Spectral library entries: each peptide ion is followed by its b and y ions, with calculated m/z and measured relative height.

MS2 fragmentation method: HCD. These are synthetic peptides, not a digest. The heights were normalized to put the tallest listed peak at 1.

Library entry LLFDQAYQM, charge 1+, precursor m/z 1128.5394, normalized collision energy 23
278.12 (0.08) (y2)
441.18 (0.07) (y3)
489.27 (0.06) (b4)
617.33 (0.32) (b5)
640.28 (0.17) (y5)
688.37 (0.92) (b6)
755.30 (0.11) (y6)
851.43 (1.00) (b7)
902.37 (0.20) (y7)
979.49 (0.89) (b8)

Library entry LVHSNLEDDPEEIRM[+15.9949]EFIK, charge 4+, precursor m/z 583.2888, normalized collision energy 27
147.11 (0.05) (y1)
213.16 (0.01) (b2)
260.20 (0.02) (y2)
276.15 (0.02) (b5++)
332.69 (0.06) (b6++)
350.22 (0.05) (b3)
397.21 (0.12) (b7++)
407.27 (0.02) (y3)
420.23 (0.01) (y6++)
436.56 (0.30) (y10+++)
454.73 (0.05) (b8++)
474.90 (0.04) (y11+++)
476.77 (0.03) (y7++)
512.24 (0.06) (b9++)
513.24 (0.01) (y12+++)
536.31 (0.01) (y4)
541.29 (0.05) (y8++)
551.29 (0.25) (b5)
556.26 (0.01) (y13+++)
593.95 (0.02) (y14+++)
605.81 (0.08) (y9++)
654.34 (1.00) (y10++)
664.38 (0.36) (b6)
683.34 (0.01) (y5)
706.67 (0.03) (y17+++)
711.85 (0.22) (y11++)
739.69 (0.02) (y18+++)
769.36 (0.95) (y12++)
793.42 (0.07) (b7)
824.40 (0.01) (b14++)
833.89 (0.21) (y13++)
890.43 (0.01) (y14++)
908.45 (0.03) (b8)
952.53 (0.01) (y7)
1023.47 (0.05) (b9)

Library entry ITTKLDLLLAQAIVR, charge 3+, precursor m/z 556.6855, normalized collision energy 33
175.12 (0.25) (y1)
194.14 (0.01) (y3++)
215.14 (0.09) (b2)
229.66 (0.01) (y4++)
274.19 (0.16) (y2)
293.69 (0.06) (y5++)
316.19 (0.01) (b3)
329.21 (0.05) (y6++)
336.70 (0.02) (b6++)
385.75 (0.03) (y7++)
387.27 (0.33) (y3)
393.24 (0.05) (b7++)
442.29 (0.01) (y8++)
444.28 (0.04) (b4)
449.78 (0.07) (b8++)
458.31 (0.77) (y4)
506.33 (0.03) (b9++)
541.84 (0.01) (b10++)
557.37 (0.05) (b5)
586.37 (0.77) (y5)
605.87 (0.01) (b11++)
641.39 (0.03) (b12++)
657.40 (1.00) (y6)
672.39 (0.16) (b6)
676.93 (0.01) (y12++)
727.46 (0.02) (y13++)
770.49 (0.40) (y7)
777.98 (0.02) (y14++)
785.48 (0.45) (b7)
883.57 (0.04) (y8)
898.56 (0.46) (b8)
996.66 (0.01) (y9)
1011.64 (0.05) (b9)
1082.68 (0.02) (b10)
1111.68 (0.01) (y10)
1224.77 (0.01) (y11)

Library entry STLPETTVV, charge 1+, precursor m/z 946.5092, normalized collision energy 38
189.09 (0.56) (b2)
217.15 (1.00) (y2)
302.17 (0.34) (b3)
399.22 (0.17) (b4)
528.27 (0.72) (b5)
645.35 (0.28) (y6)

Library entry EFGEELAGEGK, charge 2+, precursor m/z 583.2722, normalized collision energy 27
147.11 (0.07) (y1)
204.13 (0.40) (y2)
277.12 (0.23) (b2)
333.18 (0.09) (y3)
334.14 (0.06) (b3)
352.18 (0.01) (y7++)
390.20 (0.73) (y4)
416.71 (0.02) (y8++)
461.24 (1.00) (y5)
463.18 (0.04) (b4)
518.75 (0.12) (y10++)
574.32 (0.73) (y6)
592.22 (0.02) (b5)
703.36 (0.78) (y7)
705.31 (0.03) (b6)
832.40 (0.11) (y8)
889.43 (0.84) (y9)
1036.49 (0.02) (y10)

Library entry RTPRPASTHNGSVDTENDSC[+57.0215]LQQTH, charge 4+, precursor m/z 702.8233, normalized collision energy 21
156.08 (0.09) (y1)
257.12 (0.23) (y2)
385.18 (0.35) (y3)
393.68 (0.13) (y6++)
437.20 (0.19) (y7++)
454.57 (0.12) (b13+++)
492.91 (0.23) (b14+++)
513.24 (0.40) (y4)
526.60 (0.14) (b15+++)
551.73 (0.27) (y9++)
569.61 (0.90) (b16+++)
607.63 (0.58) (b17+++)
616.25 (0.08) (y10++)
626.33 (0.39) (y5)
645.97 (1.00) (b18+++)
674.98 (0.43) (b19+++)
681.36 (0.18) (b13++)
724.29 (0.06) (y12++)
728.32 (0.32) (b20+++)
738.87 (0.24) (b14++)
766.02 (0.36) (b21+++)
786.36 (0.37) (y6)
789.39 (0.16) (b15++)
808.70 (0.55) (b22+++)
851.39 (0.20) (b23+++)
853.91 (0.47) (b16++)
873.39 (0.49) (y7)
885.07 (0.11) (b24+++)
910.94 (0.12) (b17++)
968.45 (0.16) (b18++)
988.42 (0.23) (y8)
1091.98 (0.10) (b20++)
1102.46 (0.36) (y9)
1148.52 (0.07) (b21++)
1231.50 (0.09) (y10)
1447.58 (0.06) (y12)

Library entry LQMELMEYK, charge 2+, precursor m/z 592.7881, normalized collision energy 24
147.11 (0.03) (y1)
242.15 (0.55) (b2)
310.18 (0.08) (y2)
373.19 (0.04) (b3)
406.70 (0.01) (y6++)
439.22 (0.05) (y3)
472.22 (0.01) (y7++)
502.23 (0.03) (b4)
536.25 (0.09) (y8++)
570.26 (0.07) (y4)
615.32 (0.01) (b5)
683.34 (0.08) (y5)
746.36 (0.01) (b6)
812.39 (0.16) (y6)
875.40 (0.01) (b7)
943.43 (1.00) (y7)
1038.46 (0.01) (b8)
1071.48 (0.05) (y8)

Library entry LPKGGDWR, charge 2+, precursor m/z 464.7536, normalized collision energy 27
175.12 (0.02) (y1)
211.14 (0.08) (b2)
339.24 (0.04) (b3)
359.69 (0.29) (y6++)
361.20 (0.61) (y2)
396.26 (0.01) (b4)
408.21 (1.00) (y7++)
453.28 (0.01) (b5)
476.23 (0.01) (y3)
533.25 (0.02) (y4)
568.31 (0.25) (b6)
590.27 (0.31) (y5)
718.36 (0.23) (y6)
754.39 (0.01) (b7)
815.42 (0.08) (y7)

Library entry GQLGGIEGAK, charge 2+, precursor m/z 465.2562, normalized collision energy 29
147.11 (0.04) (y1)
186.09 (0.90) (b2)
218.15 (0.02) (y2)
275.17 (0.17) (y3)
299.17 (0.08) (b3)
316.17 (0.02) (y7++)
356.19 (0.01) (b4)
372.72 (0.03) (y8++)
404.21 (0.13) (y4)
517.30 (0.04) (y5)
574.32 (0.16) (y6)
631.34 (1.00) (y7)
744.43 (0.94) (y8)

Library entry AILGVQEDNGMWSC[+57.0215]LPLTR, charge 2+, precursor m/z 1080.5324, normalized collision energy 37
175.12 (0.67) (y1)
185.13 (0.33) (b2)
298.21 (0.16) (b3)
355.23 (0.32) (b4)
486.30 (1.00) (y4)
599.39 (0.31) (y5)
846.45 (0.51) (y7)
1032.53 (0.49) (y8)
1220.59 (0.27) (y10)
1334.63 (0.32) (y11)
1449.66 (0.37) (y12)
1578.70 (0.33) (y13)
1706.76 (0.26) (y14)

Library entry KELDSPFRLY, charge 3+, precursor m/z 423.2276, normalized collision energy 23
182.08 (0.10) (y1)
243.63 (0.02) (b4++)
258.14 (0.02) (b2)
287.15 (0.03) (b5++)
295.17 (0.02) (y2)
335.67 (0.01) (b6++)
348.20 (1.00) (y5++)
371.23 (0.05) (b3)
391.71 (0.07) (y6++)
451.27 (0.19) (y3)
486.26 (0.40) (b4)
487.26 (0.16) (b8++)
543.80 (0.14) (b9++)
573.29 (0.45) (b5)
598.33 (0.61) (y4)
670.34 (0.01) (b6)
695.39 (0.52) (y5)
782.42 (0.02) (y6)